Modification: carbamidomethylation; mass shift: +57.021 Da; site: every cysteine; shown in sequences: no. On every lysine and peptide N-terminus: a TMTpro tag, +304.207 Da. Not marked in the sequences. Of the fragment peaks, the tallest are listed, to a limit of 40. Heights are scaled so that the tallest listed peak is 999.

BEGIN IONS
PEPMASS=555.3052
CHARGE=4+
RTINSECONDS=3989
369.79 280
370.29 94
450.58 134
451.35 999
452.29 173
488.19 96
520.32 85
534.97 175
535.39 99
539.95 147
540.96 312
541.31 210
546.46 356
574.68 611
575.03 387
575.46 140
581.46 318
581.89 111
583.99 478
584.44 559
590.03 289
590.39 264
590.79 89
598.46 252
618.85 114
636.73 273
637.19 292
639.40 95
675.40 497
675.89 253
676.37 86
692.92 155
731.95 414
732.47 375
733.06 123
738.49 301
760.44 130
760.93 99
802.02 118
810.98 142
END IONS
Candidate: HSCPHPSEILGTFK
Probability: 0.99
Alternatives: none
Chemical formula: C87[13C]14H158N22[15N]4O27S
Theoretical neutral mass: 2217.1862 Da
Precursor mass error: +2.5 ppm
Share of listed intensity explained: 31%
Bonds covered: 6 of 13
Neutral mass: 2217.192 Da
Residues whose order the peaks leave open: H1-E8
Fragment annotation: y1 (451.35); y1 13C (452.29); b12 3+ (540.96); y2 (598.46); b8 2+ (618.85); b9 2+ (675.40); b10 2+ (731.95); b11 2+ (760.44); b12-H2O 2+ (802.02); b12 2+ (810.98)

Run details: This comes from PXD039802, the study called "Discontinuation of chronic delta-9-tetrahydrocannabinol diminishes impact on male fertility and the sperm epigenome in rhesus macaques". The origin of the sample is Macaca mulatta. Digestion of the proteins employed trypsin. Measurements were performed with Orbitrap Fusion as the instrument. MS2 resolution: low (0.5 m/z tolerance).